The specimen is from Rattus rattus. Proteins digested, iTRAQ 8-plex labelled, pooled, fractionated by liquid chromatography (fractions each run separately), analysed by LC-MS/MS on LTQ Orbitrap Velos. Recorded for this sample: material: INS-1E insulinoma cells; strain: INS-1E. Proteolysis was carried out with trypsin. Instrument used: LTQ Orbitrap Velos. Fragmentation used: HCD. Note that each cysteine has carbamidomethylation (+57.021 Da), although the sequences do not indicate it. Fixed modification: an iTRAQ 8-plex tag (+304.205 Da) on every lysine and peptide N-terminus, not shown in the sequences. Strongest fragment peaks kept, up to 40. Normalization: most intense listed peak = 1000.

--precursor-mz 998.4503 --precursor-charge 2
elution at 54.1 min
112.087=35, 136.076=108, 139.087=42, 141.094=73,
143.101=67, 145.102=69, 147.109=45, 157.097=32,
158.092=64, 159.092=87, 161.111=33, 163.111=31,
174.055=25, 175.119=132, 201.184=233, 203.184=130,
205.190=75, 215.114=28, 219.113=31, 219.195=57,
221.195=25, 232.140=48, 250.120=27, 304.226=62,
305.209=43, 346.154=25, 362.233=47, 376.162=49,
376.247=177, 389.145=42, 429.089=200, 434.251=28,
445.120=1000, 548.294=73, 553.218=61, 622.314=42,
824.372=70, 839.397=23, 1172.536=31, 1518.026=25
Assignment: AMDSDWFAQNYMGR (confidence 90%)
Elemental formula: C80[13C]7H126N23[15N]O26S2 | Calculated mass: 1994.8922 Da | Error: -3.1 ppm | Bonds covered: 6 of 13 | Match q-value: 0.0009 | Order not fixed by the main ion series: M2-D3, S4-D5, W6-F7, A8-M12
Identified fragments: 112.09 [imm(R-NH3)], 136.08 [imm(Y)], 158.09 [y1-NH3], 159.09 [imm(W)], 175.12 [y1], 215.11 [y2-NH3], 232.14 [y2], 305.21 [cleaved tag], 346.15 [y3-NH3], 376.25 [b1], 389.15 [internal SDW], 622.31 [b3], 824.37 [b5], 839.40 [y7], 1172.54 [y9]